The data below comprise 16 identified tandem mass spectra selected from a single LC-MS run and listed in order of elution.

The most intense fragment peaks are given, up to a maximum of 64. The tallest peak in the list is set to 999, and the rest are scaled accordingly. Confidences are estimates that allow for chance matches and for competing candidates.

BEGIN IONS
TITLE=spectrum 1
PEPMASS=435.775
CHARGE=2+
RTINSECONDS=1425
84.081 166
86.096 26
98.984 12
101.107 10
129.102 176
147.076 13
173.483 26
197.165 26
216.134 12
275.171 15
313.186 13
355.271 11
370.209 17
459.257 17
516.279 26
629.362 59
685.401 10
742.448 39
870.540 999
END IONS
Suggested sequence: KLLGPSKGA - 0.90
Calculated monoisotopic mass: 869.5335 Da | Cleavages seen: 6 of 8 | From protein: RNA-binding protein 28 (RBM28, Q9NW13) | Location: 740-748 | Species: Homo sapiens | Measured neutral mass: 869.535 Da
Matched peaks:
precursor: 870.540
imm. K-NH3: 84.081
y(7): 629.362
y(8): 742.448
imm. L/I: 86.096
y(6): 516.279
y(5): 459.257
y(3): 275.171
y(2): 147.076
b(3): 355.271
a(1): 101.107

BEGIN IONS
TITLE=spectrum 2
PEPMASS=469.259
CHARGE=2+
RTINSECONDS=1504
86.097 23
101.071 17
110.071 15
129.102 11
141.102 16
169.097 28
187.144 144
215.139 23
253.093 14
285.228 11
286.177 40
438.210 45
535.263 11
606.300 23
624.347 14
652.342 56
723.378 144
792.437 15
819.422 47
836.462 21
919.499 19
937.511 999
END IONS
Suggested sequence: TLGKDHPAV - 0.90
Calculated monoisotopic mass: 936.5029 Da | Cleavages seen: 3 of 8 | Measured neutral mass: 936.503 Da
Matched peaks:
precursor: 937.511
y(7): 723.378
a(2): 187.144
b(6): 652.342
internal GKDH: 438.210
y(3): 286.177
b(2): 215.139
imm. L/I: 86.097
y(8): 836.462
imm. H: 110.071
a(6): 624.347

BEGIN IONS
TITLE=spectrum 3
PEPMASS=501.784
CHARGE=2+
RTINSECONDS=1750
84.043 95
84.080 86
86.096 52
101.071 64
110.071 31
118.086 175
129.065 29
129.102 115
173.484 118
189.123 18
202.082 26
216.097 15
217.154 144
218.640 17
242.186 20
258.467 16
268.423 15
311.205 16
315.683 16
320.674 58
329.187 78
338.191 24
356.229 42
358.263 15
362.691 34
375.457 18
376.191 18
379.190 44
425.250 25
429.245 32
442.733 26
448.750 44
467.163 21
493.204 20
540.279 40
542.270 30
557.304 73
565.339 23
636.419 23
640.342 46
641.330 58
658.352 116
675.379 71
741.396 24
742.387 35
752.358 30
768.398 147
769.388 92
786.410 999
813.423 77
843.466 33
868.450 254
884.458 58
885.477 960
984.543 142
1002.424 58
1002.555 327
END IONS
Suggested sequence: KLNSNTQVV - 0.99
Calculated monoisotopic mass: 1001.5506 Da | Cleavages seen: 6 of 8 | From protein: Eukaryotic initiation factor 4A-I (EIF4A1, P60842) | Location: 202-210 | Species: Homo sapiens | Measured neutral mass: 1001.553 Da
Matched peaks:
b(7): 786.410
b(8): 885.477
precursor: 1002.555
b(8)-NH3: 868.450
y(1): 118.086
b(7)-H2O: 768.398
y(2): 217.154
b(6): 658.352
imm. Q-NH3: 84.043
b(7)-NH3: 769.388
imm. K-NH3: 84.080
b(5): 557.304
imm. Q: 101.071
b(6)-NH3: 641.330
b(6)-H2O(2+): 320.674
imm. L/I: 86.096
b(6)-H2O: 640.342
b(3): 356.229
b(5)-NH3: 540.279
internal NS: 202.082
b(4)-H2O: 425.250
b(2): 242.186
internal NT: 216.097

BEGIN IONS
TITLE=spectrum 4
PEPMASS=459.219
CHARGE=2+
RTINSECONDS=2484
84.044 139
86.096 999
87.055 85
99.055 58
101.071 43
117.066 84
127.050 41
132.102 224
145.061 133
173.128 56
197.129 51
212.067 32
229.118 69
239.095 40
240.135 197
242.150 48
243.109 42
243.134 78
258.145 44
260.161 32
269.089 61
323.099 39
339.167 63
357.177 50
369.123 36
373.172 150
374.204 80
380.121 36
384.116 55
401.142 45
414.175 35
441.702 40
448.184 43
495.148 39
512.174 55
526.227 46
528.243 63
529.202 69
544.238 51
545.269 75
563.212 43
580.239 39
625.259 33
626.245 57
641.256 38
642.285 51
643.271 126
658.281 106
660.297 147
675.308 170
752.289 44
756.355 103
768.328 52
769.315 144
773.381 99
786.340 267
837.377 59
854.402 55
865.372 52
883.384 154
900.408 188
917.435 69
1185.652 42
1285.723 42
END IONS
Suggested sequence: GSIDGNNQL - 0.99
Calculated monoisotopic mass: 916.4250 Da | Cleavages seen: 6 of 8 | From protein: Eukaryotic translation initiation factor 2 subunit 2 (EIF2S2, P20042) | Location: 248-256 | Species: Homo sapiens | Measured neutral mass: 916.423 Da
Matched peaks:
imm. L/I: 86.096
b(8): 786.340
y(1): 132.102
b(3)-H2O: 240.135
b(4): 373.172
y(6): 660.297
b(8)-NH3: 769.315
imm. Q-NH3: 84.044
b(2): 145.061
y(6)-NH3: 643.271
b(7): 658.281
y(7)-NH3: 756.355
y(7): 773.381
imm. N: 87.055
a(2): 117.066
y(3): 374.204
y(2)-NH3: 243.134
y(5): 545.269
internal ID: 229.118
precursor: 917.435
y(5)-NH3: 528.243
b(8)-H2O: 768.328
b(6): 544.238
y(6)-H2O: 642.285
y(3)-NH3: 357.177
y(2)-H2O: 242.150
b(6)-H2O: 526.227
internal DGNN: 401.142
b(3): 258.145
imm. Q: 101.071
internal NQ: 243.109
b(2)-H2O: 127.050
b(7)-NH3: 641.256
internal GNNQ: 414.175
y(2): 260.161

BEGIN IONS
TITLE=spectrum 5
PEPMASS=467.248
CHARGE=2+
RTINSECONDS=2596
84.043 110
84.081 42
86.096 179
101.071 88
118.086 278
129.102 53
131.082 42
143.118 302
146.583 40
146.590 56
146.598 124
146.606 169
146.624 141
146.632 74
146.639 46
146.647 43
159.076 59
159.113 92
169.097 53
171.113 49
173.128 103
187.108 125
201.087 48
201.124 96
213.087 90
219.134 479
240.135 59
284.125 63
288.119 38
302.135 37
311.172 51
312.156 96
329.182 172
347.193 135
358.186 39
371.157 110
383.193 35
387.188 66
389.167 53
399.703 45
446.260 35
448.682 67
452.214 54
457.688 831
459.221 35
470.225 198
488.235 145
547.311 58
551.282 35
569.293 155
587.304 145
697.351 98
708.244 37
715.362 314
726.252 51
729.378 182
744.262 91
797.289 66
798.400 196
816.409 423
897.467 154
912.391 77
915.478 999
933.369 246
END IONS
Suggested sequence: VSAETVQTV - 0.99
Calculated monoisotopic mass: 932.4815 Da | Cleavages seen: 6 of 8 | From protein: Spartin (SPART, Q8N0X7) | Location: 567-575 | Species: Homo sapiens | Measured neutral mass: 932.481 Da
Matched peaks:
y(2): 219.134
b(8): 816.409
b(7): 715.362
y(1): 118.086
b(5)-H2O: 470.225
b(8)-H2O: 798.400
y(7)-H2O: 729.378
y(3)-H2O: 329.182
b(6)-H2O: 569.293
b(6): 587.304
b(5): 488.235
y(3): 347.193
b(2): 187.108
imm. E-H2O: 84.043
b(7)-H2O: 697.351
y(2)-H2O: 201.124
a(2): 159.113
imm. Q: 101.071
b(4): 387.188
internal AET-H2O: 284.125
b(3)-H2O: 240.135
internal SA: 159.076
y(5): 547.311
b(2)-H2O: 169.097
internal SAET: 389.167
internal AE: 201.087
internal SA-CO: 131.082
internal SAE: 288.119
internal AET: 302.135
y(4): 446.260

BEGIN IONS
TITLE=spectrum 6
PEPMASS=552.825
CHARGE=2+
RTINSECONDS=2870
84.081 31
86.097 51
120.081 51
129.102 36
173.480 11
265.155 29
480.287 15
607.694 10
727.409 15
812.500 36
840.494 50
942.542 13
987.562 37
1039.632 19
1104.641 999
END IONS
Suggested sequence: KLKDQNIFV - 0.90
Calculated monoisotopic mass: 1103.6339 Da | Cleavages seen: 3 of 8 | From protein: RNA-binding protein 28 (RBM28, Q9NW13) | Location: 476-484 | Species: Homo sapiens | Measured neutral mass: 1103.635 Da
Matched peaks:
precursor: 1104.641
imm. L/I: 86.097
imm. F: 120.081
b(7): 840.494
b(8): 987.562
a(7): 812.500
imm. K-NH3: 84.081
y(2): 265.155
b(6): 727.409

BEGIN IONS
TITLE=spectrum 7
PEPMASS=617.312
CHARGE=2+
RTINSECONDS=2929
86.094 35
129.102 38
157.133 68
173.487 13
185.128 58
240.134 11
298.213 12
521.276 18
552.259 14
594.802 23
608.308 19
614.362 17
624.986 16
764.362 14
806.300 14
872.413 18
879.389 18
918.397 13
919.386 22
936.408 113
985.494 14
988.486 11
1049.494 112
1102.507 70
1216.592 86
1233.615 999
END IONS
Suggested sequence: ALLGDNEKM[Oxidation]NL - 0.99
Calculated monoisotopic mass: 1232.6071 Da | Cleavages seen: 6 of 10 | From protein: Phosphatidylinositol 3-kinase catalytic subunit type 3 (PIK3C3, Q8NEB9) | Location: 575-585 | Species: Homo sapiens | Measured neutral mass: 1232.609 Da
Matched peaks:
precursor: 1233.615
y(8): 936.408
y(9): 1049.494
a(2): 157.133
b(2): 185.128
y(8)-NH3: 919.386
precursor-H2O(2+): 608.308
y(4): 521.276
y(7): 879.389
y(8)-CH4SO: 872.413
y(6): 764.362
y(9)-CH4SO: 985.494
y(8)-H2O: 918.397
b(3): 298.213
b(9): 988.486

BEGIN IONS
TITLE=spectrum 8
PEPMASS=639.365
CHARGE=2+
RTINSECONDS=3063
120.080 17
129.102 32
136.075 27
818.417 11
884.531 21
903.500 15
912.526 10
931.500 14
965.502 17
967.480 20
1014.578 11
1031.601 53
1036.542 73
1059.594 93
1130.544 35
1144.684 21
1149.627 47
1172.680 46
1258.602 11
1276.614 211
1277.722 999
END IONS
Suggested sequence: KLASERNLFIS - 0.99
Calculated monoisotopic mass: 1276.7139 Da | Cleavages seen: 6 of 10 | From protein: Lamina-associated polypeptide 2, isoform alpha (TMPO, P42166) | Location: 269-279 | Species: Homo sapiens | Measured neutral mass: 1276.715 Da
Matched peaks:
precursor: 1277.722
b(9): 1059.594
y(9): 1036.542
a(9): 1031.601
y(10): 1149.627
b(10): 1172.680
a(10): 1144.684
a(8): 884.531
y(8): 965.502
imm. F: 120.080
b(8): 912.526

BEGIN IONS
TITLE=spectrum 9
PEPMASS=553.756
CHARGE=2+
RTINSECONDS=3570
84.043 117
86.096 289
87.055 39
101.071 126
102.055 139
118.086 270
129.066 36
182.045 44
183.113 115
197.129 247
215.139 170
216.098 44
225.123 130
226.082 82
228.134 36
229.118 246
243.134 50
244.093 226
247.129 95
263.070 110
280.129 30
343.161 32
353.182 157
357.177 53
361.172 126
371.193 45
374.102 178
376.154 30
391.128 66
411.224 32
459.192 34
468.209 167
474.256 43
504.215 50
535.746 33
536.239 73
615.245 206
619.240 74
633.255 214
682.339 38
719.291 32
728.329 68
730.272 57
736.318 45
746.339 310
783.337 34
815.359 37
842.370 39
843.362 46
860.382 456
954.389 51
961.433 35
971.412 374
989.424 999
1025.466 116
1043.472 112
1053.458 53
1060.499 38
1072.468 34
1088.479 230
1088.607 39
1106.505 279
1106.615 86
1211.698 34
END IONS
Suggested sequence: ELQDM[Oxidation]INEV - 0.99
Calculated monoisotopic mass: 1105.4961 Da | Cleavages seen: 6 of 8 | From protein: Calmodulin-1 (CALM1, P0DP23) | Location: 48-56 | Species: Homo sapiens | Measured neutral mass: 1105.497 Da
Matched peaks:
b(8): 989.424
b(7): 860.382
b(8)-H2O: 971.412
b(6): 746.339
imm. L/I: 86.096
precursor: 1106.505
y(1): 118.086
y(2)-H2O: 229.118
internal QD: 244.093
b(5): 633.255
b(5)-H2O: 615.245
a(2): 215.139
b(4)-H2O: 468.209
b(3)-H2O: 353.182
a(1): 102.055
b(2)-H2O: 225.123
y(3): 361.172
imm. Q: 101.071
internal DM[Oxidation]: 263.070
y(2): 247.129
b(6)-H2O: 728.329
internal QDM[Oxidation]: 391.128
internal LQD: 357.177
b(2): 243.134
internal LQDM[Oxidation]: 504.215
b(7)-NH3: 843.362
y(6): 736.318
b(3): 371.193
internal QD-CO: 216.098
y(4): 474.256
b(7)-H2O: 842.370
imm. N: 87.055
b(6)-CH4SO: 682.339
internal IN: 228.134
a(8): 961.433
y(3)-H2O: 343.161
y(6)-NH3: 719.291
internal DM[Oxidation]I: 376.154

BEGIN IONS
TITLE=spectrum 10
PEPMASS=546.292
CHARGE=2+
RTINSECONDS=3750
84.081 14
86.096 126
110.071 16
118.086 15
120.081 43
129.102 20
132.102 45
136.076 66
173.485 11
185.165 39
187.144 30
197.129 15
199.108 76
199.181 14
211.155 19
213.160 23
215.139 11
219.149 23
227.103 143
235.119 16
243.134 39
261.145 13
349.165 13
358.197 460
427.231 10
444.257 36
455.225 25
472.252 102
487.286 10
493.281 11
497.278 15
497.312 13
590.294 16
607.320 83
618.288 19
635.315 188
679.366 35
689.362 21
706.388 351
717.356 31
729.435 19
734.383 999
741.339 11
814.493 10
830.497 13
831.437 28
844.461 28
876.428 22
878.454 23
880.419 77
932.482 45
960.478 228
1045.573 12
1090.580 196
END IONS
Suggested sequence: RVSEYVPEI - 0.99
Calculated monoisotopic mass: 1090.5659 Da | Cleavages seen: 5 of 8 | From protein: Cysteine--tRNA ligase, cytoplasmic (CARS1, P49589) | Location: 240-248 | Species: Homo sapiens | Measured neutral mass: 1090.569 Da
Matched peaks:
b(6): 734.383
y(3): 358.197
a(6): 706.388
b(8): 960.478
b(5): 635.315
internal PE: 227.103
imm. L/I: 86.096
b(4): 472.252
a(5): 607.320
internal PE-CO: 199.108
imm. Y: 136.076
a(8): 932.482
y(1): 132.102
y(2)-H2O: 243.134
a(4): 444.257
b(6)-NH3: 717.356
b(7): 831.437
b(4)-NH3: 455.225
b(5)-NH3: 618.288
internal VP: 197.129
y(2): 261.145

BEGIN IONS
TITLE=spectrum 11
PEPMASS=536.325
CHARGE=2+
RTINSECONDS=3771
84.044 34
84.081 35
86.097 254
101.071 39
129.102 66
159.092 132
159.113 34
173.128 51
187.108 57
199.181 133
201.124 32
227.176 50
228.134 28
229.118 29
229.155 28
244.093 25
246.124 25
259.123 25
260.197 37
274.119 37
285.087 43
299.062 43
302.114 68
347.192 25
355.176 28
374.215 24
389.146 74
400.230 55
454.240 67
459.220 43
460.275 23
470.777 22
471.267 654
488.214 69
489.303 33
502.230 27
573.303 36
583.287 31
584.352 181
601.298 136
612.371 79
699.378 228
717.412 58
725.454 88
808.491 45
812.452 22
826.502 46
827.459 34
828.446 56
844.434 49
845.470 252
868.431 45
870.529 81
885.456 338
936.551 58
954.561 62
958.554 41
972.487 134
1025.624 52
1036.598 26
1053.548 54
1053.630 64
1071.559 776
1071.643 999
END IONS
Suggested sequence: ILQKELSQL - 0.85
Calculated monoisotopic mass: 1070.6336 Da | Cleavages seen: 6 of 8 | Measured neutral mass: 1070.635 Da
Matched peaks:
precursor: 1071.643
y(8)-NH3(2+): 471.267
imm. L/I: 86.097
y(7): 845.470
a(2): 199.181
b(6): 725.454
b(5): 612.371
y(6): 717.412
y(7)-NH3: 828.446
b(2): 227.176
y(8): 958.554
imm. Q: 101.071
imm. K-NH3: 84.081
imm. E-H2O: 84.044
y(7)-H2O: 827.459
y(3): 347.192
y(4): 460.275
b(8)(2+): 470.777

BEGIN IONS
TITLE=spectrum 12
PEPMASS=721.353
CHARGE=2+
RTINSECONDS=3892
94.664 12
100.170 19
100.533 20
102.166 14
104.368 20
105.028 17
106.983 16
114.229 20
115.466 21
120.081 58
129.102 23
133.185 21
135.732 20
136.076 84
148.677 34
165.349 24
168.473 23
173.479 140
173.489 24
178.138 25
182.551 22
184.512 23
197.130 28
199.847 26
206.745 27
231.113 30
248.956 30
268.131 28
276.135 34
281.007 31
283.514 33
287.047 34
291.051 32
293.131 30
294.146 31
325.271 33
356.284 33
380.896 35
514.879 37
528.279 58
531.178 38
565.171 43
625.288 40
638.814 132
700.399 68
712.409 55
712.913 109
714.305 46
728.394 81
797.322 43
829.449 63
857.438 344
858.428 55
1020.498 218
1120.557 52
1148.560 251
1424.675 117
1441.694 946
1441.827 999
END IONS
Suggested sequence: RLEESLEYQQF - 0.99
Calculated monoisotopic mass: 1440.6885 Da | Cleavages seen: 6 of 10 | From protein: Spectrin alpha chain, non-erythrocytic 1 (SPTAN1, Q13813) | Location: 1865-1875 | Species: Homo sapiens | Measured neutral mass: 1440.691 Da
Matched peaks:
precursor: 1441.694
b(7): 857.438
b(9): 1148.560
b(8): 1020.498
b(10)(2+): 638.814
imm. Y: 136.076
b(6): 728.394
a(6): 700.399
a(7): 829.449
b(4): 528.279
imm. F: 120.081
y(5): 714.305
y(2)-H2O: 276.135
y(2): 294.146

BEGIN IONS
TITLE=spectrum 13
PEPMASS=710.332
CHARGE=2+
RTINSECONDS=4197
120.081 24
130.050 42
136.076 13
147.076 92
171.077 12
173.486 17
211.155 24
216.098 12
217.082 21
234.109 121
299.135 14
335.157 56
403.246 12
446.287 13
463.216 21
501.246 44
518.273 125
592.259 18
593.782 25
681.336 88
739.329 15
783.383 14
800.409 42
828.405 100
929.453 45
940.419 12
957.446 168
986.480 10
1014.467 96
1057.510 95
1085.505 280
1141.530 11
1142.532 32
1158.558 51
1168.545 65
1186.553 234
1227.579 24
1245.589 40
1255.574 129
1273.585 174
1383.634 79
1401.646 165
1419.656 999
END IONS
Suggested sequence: RVFDYFEGATSQ - 0.99
Calculated monoisotopic mass: 1418.6466 Da | Cleavages seen: 9 of 11 | From protein: SR-related and CTD-associated factor 8 (SCAF8, Q9UPN6) | Location: 1194-1205 | Species: Homo sapiens | Measured neutral mass: 1418.649 Da
Matched peaks:
precursor: 1419.656
b(9): 1085.505
b(10): 1186.553
b(11): 1273.585
b(7): 957.446
b(11)-H2O: 1255.574
b(4): 518.273
y(2): 234.109
b(6): 828.405
b(8): 1014.467
a(9): 1057.510
y(1): 147.076
b(5): 681.336
b(10)-H2O: 1168.545
y(3): 335.157
a(10): 1158.558
a(7): 929.453
b(4)-NH3: 501.246
a(6): 800.409
y(1)-NH3: 130.050
a(11): 1245.589
b(10)(2+): 593.782
imm. F: 120.081
y(2)-NH3: 217.082
y(5): 463.216
y(6): 592.259
y(7): 739.329
imm. Y: 136.076
b(7)-NH3: 940.419
b(3): 403.246
y(2)-H2O: 216.098
a(8): 986.480

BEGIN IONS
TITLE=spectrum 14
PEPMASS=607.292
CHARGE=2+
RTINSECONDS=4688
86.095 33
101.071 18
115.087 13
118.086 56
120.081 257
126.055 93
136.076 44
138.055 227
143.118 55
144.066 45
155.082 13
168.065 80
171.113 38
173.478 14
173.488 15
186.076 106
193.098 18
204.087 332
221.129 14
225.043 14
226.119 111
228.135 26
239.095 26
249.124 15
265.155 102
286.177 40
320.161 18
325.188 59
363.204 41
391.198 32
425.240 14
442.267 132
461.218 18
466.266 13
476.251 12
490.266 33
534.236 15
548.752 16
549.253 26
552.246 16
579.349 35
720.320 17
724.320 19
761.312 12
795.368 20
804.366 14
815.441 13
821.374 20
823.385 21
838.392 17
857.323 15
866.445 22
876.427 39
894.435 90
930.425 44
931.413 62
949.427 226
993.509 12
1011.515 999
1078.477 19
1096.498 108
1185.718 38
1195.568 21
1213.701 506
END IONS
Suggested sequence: AVGYVDDTQFV - 0.99
Calculated monoisotopic mass: 1212.5663 Da | Cleavages seen: 8 of 10 | From protein: HLA class I histocompatibility antigen, A alpha chain (HLA-A, P04439) | Location: 48-58 | Species: Homo sapiens | Measured neutral mass: 1212.569 Da
Matched peaks:
imm. F: 120.081
b(9): 949.427
b(10): 1096.498
y(2): 265.155
b(9)-H2O: 931.413
y(1): 118.086
a(2): 143.118
imm. Y: 136.076
a(4): 363.204
b(2): 171.113
b(5): 490.266
b(4): 391.198
b(3): 228.135
y(7): 823.385
b(8): 821.374
b(10)-H2O: 1078.477
y(6): 724.320
internal VGY: 320.161
imm. Q: 101.071
b(7): 720.320
y(4)-H2O: 476.251

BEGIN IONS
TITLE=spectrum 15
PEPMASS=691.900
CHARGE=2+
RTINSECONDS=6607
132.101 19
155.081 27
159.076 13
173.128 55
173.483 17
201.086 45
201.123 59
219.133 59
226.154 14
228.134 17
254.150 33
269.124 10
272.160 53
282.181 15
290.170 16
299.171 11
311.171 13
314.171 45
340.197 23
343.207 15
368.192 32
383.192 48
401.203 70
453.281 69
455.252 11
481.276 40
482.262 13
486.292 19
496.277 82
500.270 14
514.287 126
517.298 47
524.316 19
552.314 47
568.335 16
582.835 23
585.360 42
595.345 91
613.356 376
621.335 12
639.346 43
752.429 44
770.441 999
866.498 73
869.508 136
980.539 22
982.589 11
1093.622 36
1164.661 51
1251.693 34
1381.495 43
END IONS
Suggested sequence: SLAELVPGVGGIASL - 0.99
Calculated monoisotopic mass: 1381.7817 Da | Cleavages seen: 10 of 14 | From protein: Intraflagellar transport protein 140 homolog (IFT140, Q96RY7) | Location: 561-575 | Species: Homo sapiens | Measured neutral mass: 1381.785 Da
Matched peaks:
y(9): 770.441
b(6): 613.356
y(10): 869.508
b(5): 514.287
b(6)-H2O: 595.345
b(5)-H2O: 496.277
b(9): 866.498
b(4): 401.203
b(2): 201.123
y(2): 219.133
a(2): 173.128
b(3): 272.160
b(13): 1164.661
b(4)-H2O: 383.192
y(6): 517.298
internal AE: 201.086
internal LAE: 314.171
y(9)-H2O: 752.429
a(6): 585.360
internal PGVGGI: 481.276
b(12): 1093.622
b(14): 1251.693
b(3)-H2O: 254.150
internal PGVGG: 368.192
internal PG: 155.081
b(11): 980.539
y(1): 132.101
a(5): 486.292
internal GGI: 228.134
y(3): 290.170
internal AS: 159.076
internal PGVG: 311.171
y(11): 982.589
internal GGIA: 299.171

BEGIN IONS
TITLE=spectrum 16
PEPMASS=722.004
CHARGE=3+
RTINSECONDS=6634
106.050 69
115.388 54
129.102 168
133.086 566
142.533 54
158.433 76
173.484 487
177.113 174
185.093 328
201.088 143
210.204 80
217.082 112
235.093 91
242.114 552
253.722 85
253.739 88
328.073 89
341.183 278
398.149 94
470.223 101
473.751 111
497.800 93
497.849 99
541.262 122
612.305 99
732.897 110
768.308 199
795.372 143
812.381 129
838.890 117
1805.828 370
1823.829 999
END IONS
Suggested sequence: [Acetyl]-AAGVEAAAEVAATEIKM[Oxidation]EEES - 0.99
Calculated monoisotopic mass: 2162.9889 Da | Cleavages seen: 10 of 20 | From protein: Heterogeneous nuclear ribonucleoprotein M (HNRNPM, P52272) | Location: 2-22 | Species: Homo sapiens | Measured neutral mass: 2162.990 Da
Matched peaks:
y(17): 1823.829
b(3): 242.114
y(17)-H2O: 1805.828
b(2): 185.093
b(4): 341.183
y(6): 768.308
internal EA: 201.088
b(9): 812.381
b(6): 541.262
y(16)-H2O(2+): 838.890
y(2)-H2O: 217.082
b(5): 470.223
b(7): 612.305
y(2): 235.093
y(1): 106.050

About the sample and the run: The sample comes from Homo sapiens. The study characterises the HLA class I immunopeptidome of an Ewing sarcoma cell line expressing HLA-A*02:01 to find presented epitopes of the tumour-associated antigen LOXHD1. Cells were analysed before and after interferon gamma exposure, and the eluted peptides were fractionated into pools before LC-MS. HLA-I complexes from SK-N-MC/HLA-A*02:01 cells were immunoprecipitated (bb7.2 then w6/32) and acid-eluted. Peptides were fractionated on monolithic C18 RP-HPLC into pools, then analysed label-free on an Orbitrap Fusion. Protease treatment was omitted before the peptides were measured. Instrument used: Orbitrap Fusion.